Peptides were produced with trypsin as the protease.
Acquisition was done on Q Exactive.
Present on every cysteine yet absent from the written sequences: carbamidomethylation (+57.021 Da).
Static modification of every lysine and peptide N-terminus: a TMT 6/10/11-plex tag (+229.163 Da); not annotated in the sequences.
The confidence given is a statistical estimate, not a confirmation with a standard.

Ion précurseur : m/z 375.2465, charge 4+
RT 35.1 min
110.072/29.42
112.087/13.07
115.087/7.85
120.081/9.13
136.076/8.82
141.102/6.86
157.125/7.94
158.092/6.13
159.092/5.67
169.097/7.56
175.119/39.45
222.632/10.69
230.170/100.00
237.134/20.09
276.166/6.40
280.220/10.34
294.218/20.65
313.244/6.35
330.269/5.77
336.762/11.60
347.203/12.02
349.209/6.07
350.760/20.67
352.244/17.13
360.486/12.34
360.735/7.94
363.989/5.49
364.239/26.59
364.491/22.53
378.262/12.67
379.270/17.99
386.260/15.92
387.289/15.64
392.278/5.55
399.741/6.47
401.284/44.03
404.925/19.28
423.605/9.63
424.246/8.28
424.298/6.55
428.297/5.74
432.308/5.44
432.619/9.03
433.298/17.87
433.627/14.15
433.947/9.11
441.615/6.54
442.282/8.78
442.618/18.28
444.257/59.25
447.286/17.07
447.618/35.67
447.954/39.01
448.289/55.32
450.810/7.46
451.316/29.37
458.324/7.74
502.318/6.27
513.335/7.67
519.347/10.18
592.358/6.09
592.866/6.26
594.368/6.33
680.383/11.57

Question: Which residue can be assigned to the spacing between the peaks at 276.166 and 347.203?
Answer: The spacing of 71.037 matches alanine (A), whose residue mass is 71.037.

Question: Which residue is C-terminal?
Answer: Residue: arginine (R).

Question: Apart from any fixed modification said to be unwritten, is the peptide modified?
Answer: No reportable modification.

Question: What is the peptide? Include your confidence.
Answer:
- KLTPRPATR 99%

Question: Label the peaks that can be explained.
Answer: imm. R-NH3 = 112.087, y1-NH3 = 158.092, y1 = 175.119, y4++ = 222.632, whole tag = 230.170, y2 = 276.166, b1++ = 294.218, y3 = 347.203, y6++ = 349.209, b2++ = 350.760, b5+++ = 352.244, b3-H2O++ = 392.278, b3++ = 401.284, y4 = 444.257, b5-NH3++ = 519.347, y6-NH3 = 680.383

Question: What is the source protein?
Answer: Nuclear pore complex protein Nup98-Nup96 (Nup98, Q6PFD9), residues 551 to 559.

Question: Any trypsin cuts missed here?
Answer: 1, on the C-terminal side of K1.